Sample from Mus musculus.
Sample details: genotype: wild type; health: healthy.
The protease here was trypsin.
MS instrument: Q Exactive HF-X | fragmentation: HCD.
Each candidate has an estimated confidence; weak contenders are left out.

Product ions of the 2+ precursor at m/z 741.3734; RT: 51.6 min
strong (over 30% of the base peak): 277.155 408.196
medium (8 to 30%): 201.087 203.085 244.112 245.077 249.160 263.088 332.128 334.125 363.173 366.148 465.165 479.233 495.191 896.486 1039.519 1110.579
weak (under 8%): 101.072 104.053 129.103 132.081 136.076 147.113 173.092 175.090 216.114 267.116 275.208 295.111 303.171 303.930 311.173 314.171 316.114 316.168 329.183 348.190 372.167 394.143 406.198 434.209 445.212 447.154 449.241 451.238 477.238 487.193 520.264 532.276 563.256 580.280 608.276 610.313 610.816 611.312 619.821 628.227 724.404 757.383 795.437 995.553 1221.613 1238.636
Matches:
  GWQDVTATNAYKK | 0.90
Chemical formula: C66H100N18O21 | Calculated mass: 1480.7310 Da | Precursor error: +0.8 ppm | Bonds covered: 8 of 12 | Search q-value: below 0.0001 | Precursor neutral mass: 1480.732 Da
Identified fragments:
147.11 → y1 +K
275.21 → y2 +K
724.40 → y6
795.44 → y7 +A
896.49 → y8 +T
995.55 → y9 +V
1110.58 → y10 +D
1238.64 → y11 +Q
619.82 → y11^2
244.11 → b2 +GW
372.17 → b3 +Q
487.19 → b4 +D
129.10 → y1-H2O
1221.61 → y11-NH3
610.82 → y11-H2O^2
611.31 → y11-NH3^2
216.11 → a2
101.07 → Imm-Q
136.08 → Imm-Y